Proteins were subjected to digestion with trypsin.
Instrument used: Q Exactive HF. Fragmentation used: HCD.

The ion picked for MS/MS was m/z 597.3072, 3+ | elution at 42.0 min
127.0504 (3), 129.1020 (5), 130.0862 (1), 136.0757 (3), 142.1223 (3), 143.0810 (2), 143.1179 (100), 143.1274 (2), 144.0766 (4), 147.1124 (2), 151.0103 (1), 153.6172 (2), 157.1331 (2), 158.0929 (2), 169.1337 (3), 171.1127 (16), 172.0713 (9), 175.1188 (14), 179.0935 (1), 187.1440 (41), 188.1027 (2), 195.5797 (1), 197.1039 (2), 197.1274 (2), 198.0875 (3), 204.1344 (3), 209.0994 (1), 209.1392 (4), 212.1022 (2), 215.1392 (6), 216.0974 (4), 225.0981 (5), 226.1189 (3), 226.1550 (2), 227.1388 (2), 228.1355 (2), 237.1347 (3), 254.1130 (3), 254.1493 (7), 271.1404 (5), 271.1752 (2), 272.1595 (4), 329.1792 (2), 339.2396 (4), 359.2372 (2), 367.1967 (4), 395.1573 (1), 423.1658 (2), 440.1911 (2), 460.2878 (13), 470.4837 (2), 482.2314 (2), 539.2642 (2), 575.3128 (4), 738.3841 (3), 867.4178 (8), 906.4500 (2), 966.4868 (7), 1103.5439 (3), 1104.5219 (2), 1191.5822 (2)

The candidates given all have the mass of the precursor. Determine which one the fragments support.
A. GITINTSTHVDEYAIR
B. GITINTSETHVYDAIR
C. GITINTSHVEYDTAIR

Answer: C

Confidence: 99%
Marked peaks: 143.1179 -> a2; 187.1440 -> int(IT-CO); 171.1127 -> b2; 175.1188 -> y1; 460.2878 -> y4; 867.4178 -> y7; 254.1493 -> b3-H2O; 966.4868 -> y8; 215.1392 -> int(IT); 225.0981 -> int(SH); 216.0974 -> int(NT); 272.1595 -> b3; 575.3128 -> y5; 209.1392 -> int(HV-CO); 198.0875 -> int(NT-H2O); 136.0757 -> imm. Y; 237.1347 -> int(HV); 1103.5439 -> y9; 440.1911 -> int(NTSH); 271.1752 -> y2-NH3; 188.1027 -> int(NT-CO); 158.0929 -> y1-NH3; 329.1792 -> int(TIN); 197.1274 -> int(IT-H2O); 359.2372 -> y3; 228.1355 -> int(IN); 197.1039 -> int(SH-CO)